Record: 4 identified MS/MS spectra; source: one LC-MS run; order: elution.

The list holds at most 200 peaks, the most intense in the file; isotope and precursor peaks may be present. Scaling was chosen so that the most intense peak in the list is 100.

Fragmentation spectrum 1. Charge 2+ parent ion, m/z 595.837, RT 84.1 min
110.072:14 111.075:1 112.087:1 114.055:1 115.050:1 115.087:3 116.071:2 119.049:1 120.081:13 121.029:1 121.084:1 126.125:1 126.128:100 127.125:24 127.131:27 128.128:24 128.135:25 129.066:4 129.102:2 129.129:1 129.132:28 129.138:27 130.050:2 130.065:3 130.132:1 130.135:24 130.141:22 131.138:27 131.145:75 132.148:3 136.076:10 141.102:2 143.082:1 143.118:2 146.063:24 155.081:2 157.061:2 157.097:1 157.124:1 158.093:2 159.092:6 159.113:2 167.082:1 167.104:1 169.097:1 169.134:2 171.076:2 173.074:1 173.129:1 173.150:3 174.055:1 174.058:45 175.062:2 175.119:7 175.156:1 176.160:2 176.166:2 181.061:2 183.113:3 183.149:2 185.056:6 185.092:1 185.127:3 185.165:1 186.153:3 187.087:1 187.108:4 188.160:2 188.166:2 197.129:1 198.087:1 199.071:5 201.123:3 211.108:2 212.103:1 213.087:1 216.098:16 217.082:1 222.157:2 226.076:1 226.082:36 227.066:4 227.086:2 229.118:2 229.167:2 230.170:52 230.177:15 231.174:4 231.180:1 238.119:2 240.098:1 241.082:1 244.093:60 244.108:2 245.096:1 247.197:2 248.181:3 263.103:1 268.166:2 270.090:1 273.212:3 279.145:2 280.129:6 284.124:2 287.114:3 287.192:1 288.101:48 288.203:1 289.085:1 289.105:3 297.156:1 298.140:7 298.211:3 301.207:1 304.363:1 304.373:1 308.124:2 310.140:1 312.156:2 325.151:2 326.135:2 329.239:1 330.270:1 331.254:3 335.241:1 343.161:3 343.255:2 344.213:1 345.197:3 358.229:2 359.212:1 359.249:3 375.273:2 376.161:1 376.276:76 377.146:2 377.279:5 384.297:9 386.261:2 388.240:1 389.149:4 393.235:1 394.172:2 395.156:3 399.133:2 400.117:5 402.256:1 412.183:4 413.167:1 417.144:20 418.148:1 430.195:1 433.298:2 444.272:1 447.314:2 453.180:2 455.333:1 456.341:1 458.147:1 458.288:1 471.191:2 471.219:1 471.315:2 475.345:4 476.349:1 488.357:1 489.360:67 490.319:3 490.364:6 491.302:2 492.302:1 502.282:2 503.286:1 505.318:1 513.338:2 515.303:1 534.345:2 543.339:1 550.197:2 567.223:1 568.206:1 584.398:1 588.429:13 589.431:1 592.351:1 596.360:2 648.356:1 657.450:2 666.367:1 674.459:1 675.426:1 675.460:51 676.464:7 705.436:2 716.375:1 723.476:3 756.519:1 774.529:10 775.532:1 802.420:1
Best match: (+42.01)-MNEVSVIK(+229.16), 99%
Share of listed intensity explained: 75%
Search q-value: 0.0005
Matched peaks:
reporter 126.13
y1 376.28
reporter 131.15
y2 489.36
int. NE 244.09
whole tag 230.17
y4 675.46
b2 288.10
b1 174.06
int. NE-H2O 226.08
reporter 129.13
reporter 129.14
reporter 127.13
reporter 131.14
reporter 128.14
reporter 130.14
reporter 127.13
reporter 128.13
a1 146.06
reporter 130.14
b3 417.14
int. NE-CO 216.10
y3 588.43
y5 774.53
y4 13C 676.46
y2 13C 490.36
b3-NH3 400.12
y1 13C 377.28
int. VS 187.11
whole tag 13C 231.17
a3 389.15
reporter 13C 132.15
y1-NH3 359.25
int. EV-CO 201.12
int. NEV 343.16
b2 13C 289.11
int. NEV-H2O 325.15
int. EV-H2O 211.11
int. VS-CO 159.11
y4-H2O 657.45
int. EV 229.12
b1 13C 175.06
b3-H2O 399.13
int. NE-H2O 13C 227.09
b3 13C 418.15
b2-H2O 270.09
y5 13C 775.53
int. NEVS 430.20
int. VS-H2O 169.10
reporter 130.13
int. NE 13C 245.10
y3 13C 589.43
y5-H2O 756.52
reporter 129.13
reporter 126.13

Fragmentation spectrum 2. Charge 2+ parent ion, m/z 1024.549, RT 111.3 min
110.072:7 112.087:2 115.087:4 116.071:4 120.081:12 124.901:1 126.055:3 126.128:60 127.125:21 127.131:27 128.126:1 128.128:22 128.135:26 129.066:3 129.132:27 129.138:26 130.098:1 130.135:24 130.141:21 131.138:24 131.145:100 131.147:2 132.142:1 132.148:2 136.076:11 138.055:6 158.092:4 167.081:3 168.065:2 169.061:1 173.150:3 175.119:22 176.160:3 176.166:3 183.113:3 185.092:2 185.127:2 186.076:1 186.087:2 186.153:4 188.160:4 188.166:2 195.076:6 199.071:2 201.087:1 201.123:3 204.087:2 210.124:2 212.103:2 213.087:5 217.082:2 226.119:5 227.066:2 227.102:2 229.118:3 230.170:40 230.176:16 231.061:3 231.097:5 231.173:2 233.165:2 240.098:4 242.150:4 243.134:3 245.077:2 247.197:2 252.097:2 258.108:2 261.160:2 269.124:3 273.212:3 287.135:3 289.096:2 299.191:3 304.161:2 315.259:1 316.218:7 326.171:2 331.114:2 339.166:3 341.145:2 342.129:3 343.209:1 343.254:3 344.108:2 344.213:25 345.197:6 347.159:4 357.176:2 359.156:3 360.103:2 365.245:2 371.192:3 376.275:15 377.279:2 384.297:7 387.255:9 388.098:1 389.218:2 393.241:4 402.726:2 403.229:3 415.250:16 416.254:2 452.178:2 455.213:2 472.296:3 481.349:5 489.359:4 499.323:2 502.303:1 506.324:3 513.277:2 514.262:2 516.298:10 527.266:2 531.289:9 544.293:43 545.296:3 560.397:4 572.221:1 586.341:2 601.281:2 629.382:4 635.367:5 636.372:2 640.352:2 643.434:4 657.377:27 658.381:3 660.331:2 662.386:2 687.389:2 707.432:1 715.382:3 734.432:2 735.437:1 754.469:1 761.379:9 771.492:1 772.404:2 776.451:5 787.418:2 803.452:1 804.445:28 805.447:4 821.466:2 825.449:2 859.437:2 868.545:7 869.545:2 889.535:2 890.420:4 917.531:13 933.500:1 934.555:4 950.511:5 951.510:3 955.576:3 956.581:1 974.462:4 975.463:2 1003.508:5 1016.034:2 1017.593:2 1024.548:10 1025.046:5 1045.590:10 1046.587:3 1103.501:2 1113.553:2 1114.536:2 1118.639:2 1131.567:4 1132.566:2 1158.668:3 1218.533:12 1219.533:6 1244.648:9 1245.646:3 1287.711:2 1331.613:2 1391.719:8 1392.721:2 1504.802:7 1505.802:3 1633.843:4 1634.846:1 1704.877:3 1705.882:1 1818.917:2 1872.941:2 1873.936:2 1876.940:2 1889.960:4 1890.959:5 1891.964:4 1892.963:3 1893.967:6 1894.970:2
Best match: (+229.16)-NAELFLQLETEQVER, 99%
Share of listed intensity explained: 71%
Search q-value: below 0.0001
Matched peaks:
reporter 131.15
reporter 126.13
b3 544.29
whole tag 230.17
b5 804.45
b4 657.38
reporter 127.13
reporter 129.13
reporter 129.14
reporter 128.14
b1 344.21
reporter 130.14
reporter 131.14
y1 175.12
reporter 128.13
reporter 127.13
reporter 130.14
b2 415.25
b6 917.53
immonium F 120.08
b7 1045.59
a3 516.30
precursor 2+ 1024.55
a2 387.26
y6 761.38
y10 1244.65
y4 531.29
y11 1391.72
a1 316.22
y12 1504.80
y8 1003.51
a5 776.45
precursor 2+ 13C 1025.05
int. ET 231.10
int. ET-H2O 213.09
int. LQ 242.15
y9 1131.57
y7 890.42
y1-NH3 158.09
b5 13C 805.45
y13 1633.84
int. EQ-H2O 240.10
a4 629.38
b3 13C 545.30
y14 1704.88
y12 13C 1505.80
y2-NH3 287.14
int. VE-CO 201.12
int. EL 243.13
int. VE 229.12
int. TEQ 359.16
y3 403.23
b4 13C 658.38
int. EQV-H2O 339.17
b8 1158.67
y10 13C 1245.65
b7 13C 1046.59
int. QLE 371.19
y9-NH3 1114.54
reporter 13C 132.15
int. TEQ-H2O 341.15
y9 13C 1132.57
y9-H2O 1113.55
y4-NH3 514.26
y5 660.33
int. FLQ 389.22
y11 13C 1392.72
immonium R-NH3 112.09
y4-H2O 513.28
int. LF-CO 233.17
int. EQ 258.11
b4-NH3 640.35
precursor-NH3 2+ 1016.03
b3-NH3 527.27
b2 13C 416.25
y2 304.16
a6 889.54
a7 1017.59
int. EQV 357.18
b9 1287.71
int. LF 261.16
b5-NH3 787.42
reporter 131.15
int. LFLQ 502.30
int. AE 201.09
reporter 128.13
y13 13C 1634.85
reporter 13C 132.14
y14 13C 1705.88

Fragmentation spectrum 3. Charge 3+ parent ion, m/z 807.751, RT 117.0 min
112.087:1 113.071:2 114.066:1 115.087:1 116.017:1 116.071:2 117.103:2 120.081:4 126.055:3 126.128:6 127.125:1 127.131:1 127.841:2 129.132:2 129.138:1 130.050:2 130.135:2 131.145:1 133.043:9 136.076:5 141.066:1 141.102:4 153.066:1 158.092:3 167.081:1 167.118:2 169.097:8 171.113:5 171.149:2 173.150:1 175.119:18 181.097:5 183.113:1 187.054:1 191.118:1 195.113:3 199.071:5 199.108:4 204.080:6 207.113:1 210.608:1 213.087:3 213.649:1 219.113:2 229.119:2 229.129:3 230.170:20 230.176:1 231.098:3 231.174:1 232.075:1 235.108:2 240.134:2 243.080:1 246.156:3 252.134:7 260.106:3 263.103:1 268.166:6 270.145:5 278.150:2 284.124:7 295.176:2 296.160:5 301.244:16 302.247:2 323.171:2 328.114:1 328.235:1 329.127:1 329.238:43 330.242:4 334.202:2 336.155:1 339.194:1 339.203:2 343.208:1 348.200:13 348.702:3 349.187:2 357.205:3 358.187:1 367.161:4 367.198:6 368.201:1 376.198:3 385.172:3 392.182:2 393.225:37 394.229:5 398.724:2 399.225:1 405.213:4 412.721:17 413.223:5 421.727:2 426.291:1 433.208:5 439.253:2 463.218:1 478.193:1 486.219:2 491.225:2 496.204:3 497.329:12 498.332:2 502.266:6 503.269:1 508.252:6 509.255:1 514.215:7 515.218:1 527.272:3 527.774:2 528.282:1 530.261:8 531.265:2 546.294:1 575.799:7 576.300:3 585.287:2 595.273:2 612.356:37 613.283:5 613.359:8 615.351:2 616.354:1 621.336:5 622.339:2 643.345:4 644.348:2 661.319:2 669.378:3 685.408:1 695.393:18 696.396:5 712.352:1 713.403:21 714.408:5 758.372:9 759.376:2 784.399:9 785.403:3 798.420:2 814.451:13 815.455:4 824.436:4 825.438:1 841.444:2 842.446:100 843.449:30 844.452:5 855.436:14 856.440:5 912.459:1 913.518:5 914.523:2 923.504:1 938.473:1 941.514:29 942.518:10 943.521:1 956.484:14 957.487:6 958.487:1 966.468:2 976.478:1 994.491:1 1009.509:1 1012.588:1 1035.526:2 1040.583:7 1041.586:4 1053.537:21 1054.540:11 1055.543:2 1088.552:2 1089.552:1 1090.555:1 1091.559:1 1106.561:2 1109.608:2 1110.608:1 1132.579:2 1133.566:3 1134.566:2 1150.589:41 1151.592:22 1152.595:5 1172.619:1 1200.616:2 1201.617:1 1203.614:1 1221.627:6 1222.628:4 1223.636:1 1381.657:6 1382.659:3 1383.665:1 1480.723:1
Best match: (+229.16)-VPADTEVVC(+57.02)APPTAYIDFAR, 99%
Share of listed intensity explained: 84%
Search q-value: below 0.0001
Matched peaks:
b6 842.45
b1 329.24
y10 1150.59
y3 393.23
b4 612.36
b6 13C 843.45
b7 941.51
y10 13C 1151.59
y9 1053.54
b5 713.40
whole tag 230.17
b5-H2O 695.39
y1 175.12
a1 301.24
y7 855.44
y8 956.48
a6 814.45
b3 497.33
y9 13C 1054.54
b7 13C 942.52
immonium C(cam) 133.04
y6 784.40
b4 13C 613.36
int. PPTAY 530.26
int. PA 169.10
b8 1040.58
int. PADTE 514.22
y10 2+ 575.80
int. PAD 284.12
int. PTA-H2O 252.13
int. APPT 367.20
y8 13C 957.49
y12 1381.66
y4 508.25
y11 1221.63
reporter 126.13
int. C(+57.02)A-CO 204.08
a7 913.52
y5 621.34
immonium Y 136.08
int. PT-H2O 181.10
y7 13C 856.44
int. PT-CO 171.11
b6 13C2 844.45
int. PTA 270.15
int. PTAY 433.21
int. PPT 296.16
y10 13C2 1152.60
y3 13C 394.23
b5 13C 714.41
b5-H2O 13C 696.40
int. PADTEV 613.28
b6-H2O 824.44
int. PT 199.11
immonium F 120.08
int. PPTAYI 643.35
b1 13C 330.24
int. PA-CO 141.10
b8 13C 1041.59
y11 13C 1222.63
a6 13C 815.46
y2-NH3 229.13
y10 2+ 13C 576.30
y12 13C 1382.66
int. PADT 385.17
y9 2+ 527.27
y10-NH3 1133.57
int. VC(+57.02) 260.11
y6 13C 785.40
int. TE 231.10
y2 246.16
int. TE-H2O 213.09
int. PP 195.11
y3-NH3 376.20
y1-NH3 158.09
int. AY 235.11
b9 1200.62
y10-NH3 13C 1134.57
y4-NH3 491.23
y10-H2O 1132.58
int. PPT-H2O 278.15
int. YID 392.18
b3 13C 498.33
y5 13C 622.34
a7 13C 914.52
int. PP-CO 167.12
int. PTAYID 661.32
int. EV 229.12
int. PPTAY 13C 531.27
y9-H2O 1035.53
a1 13C 302.25
int. FA 219.11
reporter 130.14
reporter 129.13
y9 2+ 13C 527.77
int. PPTAYI 13C 644.35
y9 13C2 1055.54
b7-H2O 923.50
reporter 129.14
int. TAY 336.16
b7 13C2 943.52
int. C(+57.02)A 232.08
int. DF 263.10
y12 13C2 1383.67
int. FA-CO 191.12
a9 1172.62
y4 13C 509.26
int. AYID 463.22
y11 13C2 1223.64
y13 1480.72
b6-H2O 13C 825.44
int. PADTE 13C 515.22
reporter 127.13
reporter 131.15
whole tag 13C 231.17
immonium R-NH3 112.09
b2 426.29
reporter 127.13
a8 1012.59
y8 13C2 958.49
y11-H2O 1203.61
int. C(+57.02)AP 329.13
y8-H2O 938.47
int. AY-CO 207.11
a5 685.41
int. PTAYI 546.29
int. APPT 13C 368.20
b9 13C 1201.62

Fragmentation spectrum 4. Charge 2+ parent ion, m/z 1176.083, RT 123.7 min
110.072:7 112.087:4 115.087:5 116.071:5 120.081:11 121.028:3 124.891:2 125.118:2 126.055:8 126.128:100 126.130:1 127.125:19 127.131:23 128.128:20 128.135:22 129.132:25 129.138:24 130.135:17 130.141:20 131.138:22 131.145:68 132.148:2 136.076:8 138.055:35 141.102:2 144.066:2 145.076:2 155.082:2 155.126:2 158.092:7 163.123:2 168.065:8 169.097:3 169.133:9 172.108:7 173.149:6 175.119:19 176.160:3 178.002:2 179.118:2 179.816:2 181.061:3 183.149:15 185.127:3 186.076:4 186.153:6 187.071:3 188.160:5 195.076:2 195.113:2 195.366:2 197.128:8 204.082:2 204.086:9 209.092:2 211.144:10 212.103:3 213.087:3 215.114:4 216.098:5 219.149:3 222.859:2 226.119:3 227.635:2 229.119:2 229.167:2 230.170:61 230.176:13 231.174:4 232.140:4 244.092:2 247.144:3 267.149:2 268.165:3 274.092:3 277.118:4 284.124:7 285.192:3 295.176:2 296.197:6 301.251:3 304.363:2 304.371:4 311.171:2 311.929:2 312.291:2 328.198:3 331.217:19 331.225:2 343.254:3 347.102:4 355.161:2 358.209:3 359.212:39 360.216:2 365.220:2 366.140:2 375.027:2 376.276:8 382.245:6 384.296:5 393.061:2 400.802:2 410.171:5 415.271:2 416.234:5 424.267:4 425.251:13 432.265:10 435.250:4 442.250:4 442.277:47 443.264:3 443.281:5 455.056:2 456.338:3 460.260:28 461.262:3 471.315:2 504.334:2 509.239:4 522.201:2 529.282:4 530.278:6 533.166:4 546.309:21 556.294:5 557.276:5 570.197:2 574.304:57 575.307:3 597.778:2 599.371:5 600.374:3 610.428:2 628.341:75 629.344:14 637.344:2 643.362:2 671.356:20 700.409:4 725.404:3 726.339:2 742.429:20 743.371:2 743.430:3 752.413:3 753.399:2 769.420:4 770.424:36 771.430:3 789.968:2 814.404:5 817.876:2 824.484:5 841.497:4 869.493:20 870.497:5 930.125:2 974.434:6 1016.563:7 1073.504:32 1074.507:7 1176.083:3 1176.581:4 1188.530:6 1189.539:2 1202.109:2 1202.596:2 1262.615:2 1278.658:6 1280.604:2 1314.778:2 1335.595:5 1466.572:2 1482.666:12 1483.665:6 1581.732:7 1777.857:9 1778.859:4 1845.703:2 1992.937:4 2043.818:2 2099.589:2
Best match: (+229.16)-ETNPVVFFDVC(+57.02)ADGEPLGR, 99%
Share of listed intensity explained: 78%
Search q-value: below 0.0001
Matched peaks:
reporter 126.13
y6 628.34
reporter 131.15
whole tag 230.17
b3 574.30
y4 442.28
b1 359.21
b5 770.42
y10 1073.50
b2 460.26
reporter 129.13
reporter 129.14
reporter 127.13
reporter 131.14
reporter 128.14
a3 546.31
b4 671.36
reporter 130.14
a5 742.43
b6 869.49
reporter 128.13
a1 331.22
y1 175.12
reporter 127.13
reporter 130.14
int. PL-CO 183.15
y6 13C 629.34
y4-NH3 425.25
y13 1482.67
immonium F 120.08
int. PL 211.14
a2 432.27
int. PV-CO 169.13
y16 1777.86
int. PV 197.13
b7 1016.56
y14 1581.73
y1-NH3 158.09
int. GEP 284.12
y10 13C 1074.51
y11 1188.53
y9 974.43
y13 13C 1483.67
b9 1278.66
int. PVV 296.20
int. FFD 410.17
y12 1335.60
y4 13C 443.28
y8 814.40
b3-NH3 557.28
b3-H2O 556.29
int. TN 216.10
b6 13C 870.50
y4-H2O 424.27
y16 13C 1778.86
y2-NH3 215.11
a6 841.50
whole tag 13C 231.17
int. C(+57.02)AD 347.10
b2-H2O 442.25
y2 232.14
int. VFFD 509.24
immonium R-NH3 112.09
precursor 2+ 13C 1176.58
y18 1992.94
b5-H2O 752.41
a5 13C 743.43
b3 13C 575.31
b5 13C 771.43
precursor 2+ 1176.08
int. VF 247.14
int. NP 212.10
b2 13C 461.26
int. AD 187.07
y3-NH3 328.20
int. PVVF 443.26
int. PLG 268.17
int. VF-CO 219.15
b5-NH3 753.40
y11 13C 1189.54
reporter 13C 132.15
y7 743.37
a4 643.36
int. FDVC(+57.02) 522.20
int. NPV 311.17
y7-NH3 726.34
b1 13C 360.22
int. ADG 244.09
reporter 126.13

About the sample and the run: The sample analysed here came from Homo sapiens. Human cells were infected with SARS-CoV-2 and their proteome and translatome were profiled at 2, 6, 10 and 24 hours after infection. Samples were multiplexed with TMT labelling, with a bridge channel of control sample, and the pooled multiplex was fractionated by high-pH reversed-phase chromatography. Digestion was done with trypsin. Recorded with HCD fragmentation (instrument: Q Exactive HF).